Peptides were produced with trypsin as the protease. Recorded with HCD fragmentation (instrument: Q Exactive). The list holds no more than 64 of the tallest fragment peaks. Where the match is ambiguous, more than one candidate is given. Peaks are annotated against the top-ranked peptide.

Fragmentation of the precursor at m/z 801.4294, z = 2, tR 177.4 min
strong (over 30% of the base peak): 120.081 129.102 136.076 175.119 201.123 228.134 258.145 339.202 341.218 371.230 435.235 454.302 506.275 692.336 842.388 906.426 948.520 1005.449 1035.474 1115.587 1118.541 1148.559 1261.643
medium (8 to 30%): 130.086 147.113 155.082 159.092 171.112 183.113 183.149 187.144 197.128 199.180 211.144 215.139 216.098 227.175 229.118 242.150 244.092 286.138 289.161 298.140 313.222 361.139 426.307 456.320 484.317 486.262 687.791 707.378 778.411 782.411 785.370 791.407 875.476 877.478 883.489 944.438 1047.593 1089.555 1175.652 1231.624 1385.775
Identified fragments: y1 at 175.119; y3 at 435.235; y4 at 506.275; y6 at 692.336; y7 at 791.407; y8 at 906.426; y9 at 1035.474; y10 at 1148.559; b3 at 242.150; b5 at 454.302; a5 at 426.307; VGE internal at 286.138; EAP internal at 298.140; Imm-Y at 136.076
Potential peptides:
1. GAILVLEDVGEAPYR	likely
2. GAIVLLEDVGEAPYR	long shot